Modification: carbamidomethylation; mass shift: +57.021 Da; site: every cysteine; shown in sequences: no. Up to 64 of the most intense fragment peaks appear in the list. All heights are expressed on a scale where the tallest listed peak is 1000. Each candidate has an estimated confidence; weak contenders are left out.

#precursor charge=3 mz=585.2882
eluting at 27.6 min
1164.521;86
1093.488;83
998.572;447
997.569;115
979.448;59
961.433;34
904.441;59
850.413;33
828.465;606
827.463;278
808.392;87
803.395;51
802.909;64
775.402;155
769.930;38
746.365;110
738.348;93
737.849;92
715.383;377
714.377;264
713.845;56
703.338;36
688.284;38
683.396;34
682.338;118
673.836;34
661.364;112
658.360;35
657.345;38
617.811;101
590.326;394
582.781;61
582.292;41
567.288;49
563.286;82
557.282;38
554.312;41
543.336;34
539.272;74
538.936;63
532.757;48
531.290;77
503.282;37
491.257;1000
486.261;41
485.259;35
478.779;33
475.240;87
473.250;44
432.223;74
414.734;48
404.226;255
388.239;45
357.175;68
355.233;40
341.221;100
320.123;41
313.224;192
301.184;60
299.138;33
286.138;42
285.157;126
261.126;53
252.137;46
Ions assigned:
- b3, 285.157
- internal DGF, 320.123
- y4, 404.226
- b4, 432.223
- y5-H2O, 473.250
- y5, 491.257
- b5, 531.290
- y6, 590.326
- y7, 661.364
- b7, 703.338
- y8, 775.402
- b8, 850.413
- y9, 904.441
- b9-H2O, 961.433
- b9, 979.448
- b10, 1093.488
- b11, 1164.521
Suggested sequence: VGQFVDGFENAVSGTAR
Confidence: 0.99
Mods: none | Molecular formula: C76H116N22O26 | Theoretical neutral mass: 1752.8431 Da | Share of listed intensity explained: 37% | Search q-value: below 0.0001 | From protein: DUF676 domain-containing protein (MXAN_2037, Q1DAQ6) | Protein's organism: Myxococcus xanthus
Apparently also in the isolation window: AVGILGDLQGPK (2+), giving y3 301.184, y7 714.377, y8 827.463, y10 997.569

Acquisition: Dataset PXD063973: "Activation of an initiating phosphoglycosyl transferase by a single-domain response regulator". Material from Myxococcus xanthus DK 1622 was analysed. Recorded for this sample: strain: DK1622 background; material: cells. The protease here was trypsin. Run on Orbitrap Exploris 480, fragmented with HCD.